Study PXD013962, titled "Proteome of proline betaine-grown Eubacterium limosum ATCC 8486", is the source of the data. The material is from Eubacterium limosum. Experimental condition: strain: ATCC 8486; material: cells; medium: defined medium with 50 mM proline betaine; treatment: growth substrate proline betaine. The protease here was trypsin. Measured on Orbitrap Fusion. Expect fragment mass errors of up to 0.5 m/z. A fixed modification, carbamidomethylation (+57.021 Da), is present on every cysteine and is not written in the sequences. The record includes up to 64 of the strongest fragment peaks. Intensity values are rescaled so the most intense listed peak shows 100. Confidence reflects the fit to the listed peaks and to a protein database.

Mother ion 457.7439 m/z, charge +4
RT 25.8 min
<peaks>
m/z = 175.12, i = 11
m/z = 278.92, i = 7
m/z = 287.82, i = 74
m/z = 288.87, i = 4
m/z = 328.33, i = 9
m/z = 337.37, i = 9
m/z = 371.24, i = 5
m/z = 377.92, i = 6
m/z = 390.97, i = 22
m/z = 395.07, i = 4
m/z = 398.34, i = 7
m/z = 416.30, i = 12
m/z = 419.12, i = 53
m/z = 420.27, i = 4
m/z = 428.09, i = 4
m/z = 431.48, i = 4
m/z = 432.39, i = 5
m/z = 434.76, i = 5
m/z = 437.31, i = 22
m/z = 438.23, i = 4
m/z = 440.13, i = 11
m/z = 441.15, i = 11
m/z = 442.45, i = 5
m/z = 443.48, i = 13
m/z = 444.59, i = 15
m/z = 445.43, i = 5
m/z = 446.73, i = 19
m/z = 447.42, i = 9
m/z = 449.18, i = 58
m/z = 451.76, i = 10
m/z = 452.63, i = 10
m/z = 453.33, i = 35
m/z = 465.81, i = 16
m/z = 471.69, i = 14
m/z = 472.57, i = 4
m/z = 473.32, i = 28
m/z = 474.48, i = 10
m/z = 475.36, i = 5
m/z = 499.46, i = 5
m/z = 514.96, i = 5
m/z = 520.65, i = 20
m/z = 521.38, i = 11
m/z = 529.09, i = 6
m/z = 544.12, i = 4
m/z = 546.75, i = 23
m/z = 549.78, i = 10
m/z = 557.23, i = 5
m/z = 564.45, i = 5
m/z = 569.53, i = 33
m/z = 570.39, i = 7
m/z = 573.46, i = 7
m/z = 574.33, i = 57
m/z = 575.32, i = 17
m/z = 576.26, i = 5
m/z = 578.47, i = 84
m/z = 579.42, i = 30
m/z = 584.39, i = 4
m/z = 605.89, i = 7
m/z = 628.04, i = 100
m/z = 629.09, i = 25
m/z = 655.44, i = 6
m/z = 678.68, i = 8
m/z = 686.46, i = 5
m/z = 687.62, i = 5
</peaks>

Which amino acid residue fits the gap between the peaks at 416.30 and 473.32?
The residue mass of glycine (G) is 57.02, which matches the gap of 57.02.

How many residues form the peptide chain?
16 amino acid residues.

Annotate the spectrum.
y(1) at 175.12, y(5)++ at 287.82, y(6)++ at 337.37, y(3) at 416.30, b(11)+++ at 419.12, parent-H2O++++ at 453.33, y(4) at 473.32, y(4) isotope at 474.48, b(10)-H2O++ at 569.53, y(5) at 574.33, y(5) isotope at 575.32, b(10)++ at 578.47, y(11)++ at 605.89, b(11)++ at 628.04, y(6)-H2O at 655.44

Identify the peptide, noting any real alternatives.
YSHVMHITSVVTGQLR
Estimated probability: 99%

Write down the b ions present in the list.
b10 and b11.